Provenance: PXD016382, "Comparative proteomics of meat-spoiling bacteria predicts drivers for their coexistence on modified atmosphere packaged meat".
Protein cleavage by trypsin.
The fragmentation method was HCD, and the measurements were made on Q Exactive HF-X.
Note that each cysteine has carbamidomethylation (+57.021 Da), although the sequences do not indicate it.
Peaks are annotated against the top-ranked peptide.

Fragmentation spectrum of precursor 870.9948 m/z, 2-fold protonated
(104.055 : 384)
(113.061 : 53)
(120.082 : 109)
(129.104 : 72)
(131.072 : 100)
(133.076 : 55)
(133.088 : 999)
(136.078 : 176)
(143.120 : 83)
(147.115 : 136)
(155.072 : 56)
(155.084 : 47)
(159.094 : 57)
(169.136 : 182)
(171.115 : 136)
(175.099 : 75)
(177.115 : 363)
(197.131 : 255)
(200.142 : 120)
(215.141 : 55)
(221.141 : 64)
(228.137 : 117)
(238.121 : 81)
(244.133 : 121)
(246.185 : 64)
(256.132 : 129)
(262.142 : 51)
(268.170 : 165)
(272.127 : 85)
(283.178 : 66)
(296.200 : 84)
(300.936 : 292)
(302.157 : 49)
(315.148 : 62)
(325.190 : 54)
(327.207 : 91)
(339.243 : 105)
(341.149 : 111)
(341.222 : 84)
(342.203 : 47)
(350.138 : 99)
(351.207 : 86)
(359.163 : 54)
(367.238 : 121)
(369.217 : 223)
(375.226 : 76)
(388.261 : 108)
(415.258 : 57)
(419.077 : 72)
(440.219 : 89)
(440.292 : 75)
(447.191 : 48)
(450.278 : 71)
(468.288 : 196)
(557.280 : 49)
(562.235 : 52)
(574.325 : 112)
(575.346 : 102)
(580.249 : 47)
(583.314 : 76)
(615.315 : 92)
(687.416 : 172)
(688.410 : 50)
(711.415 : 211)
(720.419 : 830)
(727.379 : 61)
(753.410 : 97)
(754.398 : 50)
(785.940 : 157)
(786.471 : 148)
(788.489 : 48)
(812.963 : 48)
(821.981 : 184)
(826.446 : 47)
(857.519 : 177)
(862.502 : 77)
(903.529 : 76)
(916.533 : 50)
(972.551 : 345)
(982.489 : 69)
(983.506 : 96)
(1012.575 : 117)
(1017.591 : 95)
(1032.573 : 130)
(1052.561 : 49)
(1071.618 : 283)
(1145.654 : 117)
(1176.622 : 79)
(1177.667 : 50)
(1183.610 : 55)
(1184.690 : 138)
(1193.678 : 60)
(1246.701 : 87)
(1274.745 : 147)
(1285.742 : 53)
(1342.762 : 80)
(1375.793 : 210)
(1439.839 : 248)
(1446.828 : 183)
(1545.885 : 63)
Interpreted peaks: [(104.055, "Imm-M"), (129.104, "y1-18"), (143.120, "a2"), (147.115, "y1"), (171.115, "b2"), (238.121, "internal PGT-18"), (246.185, "y2"), (256.132, "internal PGT"), (302.157, "b3"), (369.217, "internal PGTL"), (388.261, "y4"), (557.280, "b6"), (574.325, "y6"), (583.314, "internal PGTLVD"), (687.416, "y7"), (711.415, "y15-18(2+)"), (720.419, "y15(2+)"), (785.940, "y16(2+)"), (786.471, "y8"), (857.519, "y9"), (972.551, "y10"), (1071.618, "y11"), (1184.690, "y12"), (1285.742, "y13"), (1342.762, "y14"), (1439.839, "y15")]
Sequence: GLMPGTLVDAVIADAAVK
Estimated confidence: 99%
PTMs: none | Monoisotopic mass: 1739.9492 Da | Matched intensity: 36% | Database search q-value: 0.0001 | Residues the ladder does not order: G1-L2, A13-D14
Probable second peptide in the scan: VPVATGSLTELVTVLDK, 2+, precursor 871.51. Ions: b2 197.131, y2 262.142, b3 296.200, b4 367.238, y3 375.226, b5 468.288, y5 575.346, y9 1017.591, y12 1274.745, y13 1375.793, y14 1446.828, y15 1545.885